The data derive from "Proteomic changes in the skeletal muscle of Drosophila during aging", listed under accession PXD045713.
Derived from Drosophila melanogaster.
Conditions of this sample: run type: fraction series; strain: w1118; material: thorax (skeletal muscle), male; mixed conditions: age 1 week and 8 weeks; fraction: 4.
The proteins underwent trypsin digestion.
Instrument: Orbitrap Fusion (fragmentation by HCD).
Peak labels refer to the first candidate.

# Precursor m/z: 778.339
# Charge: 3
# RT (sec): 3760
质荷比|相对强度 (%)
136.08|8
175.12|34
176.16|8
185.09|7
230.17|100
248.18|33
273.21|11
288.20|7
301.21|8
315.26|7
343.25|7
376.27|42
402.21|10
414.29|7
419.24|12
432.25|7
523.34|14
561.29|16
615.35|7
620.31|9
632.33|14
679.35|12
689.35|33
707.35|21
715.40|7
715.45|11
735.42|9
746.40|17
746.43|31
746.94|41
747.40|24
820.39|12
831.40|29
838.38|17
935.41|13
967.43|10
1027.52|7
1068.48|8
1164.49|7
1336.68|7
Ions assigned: y_1 = 175.12 | y_3 = 419.24 | y_5 = 620.31 | y_6 = 707.35 | y_7 = 838.38 | y_8 = 967.43 | y_9 = 1068.48 | b_1 = 301.21 | b_2 = 432.25 | b_3 = 561.29 | b_4 = 632.33 | b_5 = 689.35 | b_6 = 820.39 | b_7 = 935.41 | b_10 = 1164.49 | y_3-NH3 = 402.21 | a_1 = 273.21 | cleaved tag = 230.17
Candidate: [TMT6plex]-AMEAGMDGGDTTEMSSNPFR
Posterior probability: 99%
Modified residues: a TMT 6/10/11-plex tag on the N-terminus
Chemical formula: C91[13C]4H150N25[15N]O36S3
Calculated monoisotopic mass: 2331.9973 Da
Intensity explained: 50%
Cleavages seen: 15 of 19
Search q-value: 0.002